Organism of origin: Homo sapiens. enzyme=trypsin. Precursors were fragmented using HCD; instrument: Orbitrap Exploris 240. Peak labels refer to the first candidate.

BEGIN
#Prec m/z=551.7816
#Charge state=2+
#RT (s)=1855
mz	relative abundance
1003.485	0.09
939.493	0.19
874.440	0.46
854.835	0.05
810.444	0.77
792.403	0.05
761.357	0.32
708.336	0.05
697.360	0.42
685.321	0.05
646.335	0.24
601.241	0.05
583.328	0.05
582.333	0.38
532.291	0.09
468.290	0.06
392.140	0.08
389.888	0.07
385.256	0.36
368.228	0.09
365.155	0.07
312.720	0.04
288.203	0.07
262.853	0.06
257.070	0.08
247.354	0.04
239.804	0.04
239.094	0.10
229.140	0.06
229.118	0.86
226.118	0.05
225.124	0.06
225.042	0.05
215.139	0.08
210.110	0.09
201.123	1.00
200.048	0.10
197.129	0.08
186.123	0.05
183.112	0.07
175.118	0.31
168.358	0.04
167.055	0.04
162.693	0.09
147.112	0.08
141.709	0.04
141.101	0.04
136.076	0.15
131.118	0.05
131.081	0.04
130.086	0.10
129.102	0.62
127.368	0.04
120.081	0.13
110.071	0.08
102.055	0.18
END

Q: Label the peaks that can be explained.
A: 175.118 is y1 +R, 288.203 is y2 +L, 385.256 is y3 +P, 532.291 is y4 +M[+15.9949], 646.335 is y5 +N, 761.357 is y6 +D, 874.440 is y7 +L, 1003.485 is y8 +E, 229.118 is b2 +VE, 368.228 is y3-NH3, 468.290 is y4-CH4SO, 582.333 is y5-CH4SO, 697.360 is y6-CH4SO, 810.444 is y7-CH4SO, 939.493 is y8-CH4SO, 201.123 is a2, 102.055 is Imm-E

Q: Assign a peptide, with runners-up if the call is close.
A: VELDNM[+15.9949]PLR
Reliability: 0.99

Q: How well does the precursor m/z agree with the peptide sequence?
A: Calculated m/z: 551.7817; error: -0.2 ppm.

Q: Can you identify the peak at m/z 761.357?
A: For m/z 761.357, the assignment is y6: the last 6 residues (DNMPLR), charge 1+.

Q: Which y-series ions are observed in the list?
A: y1, y2, y3, y4, y5, y6, y7 and y8.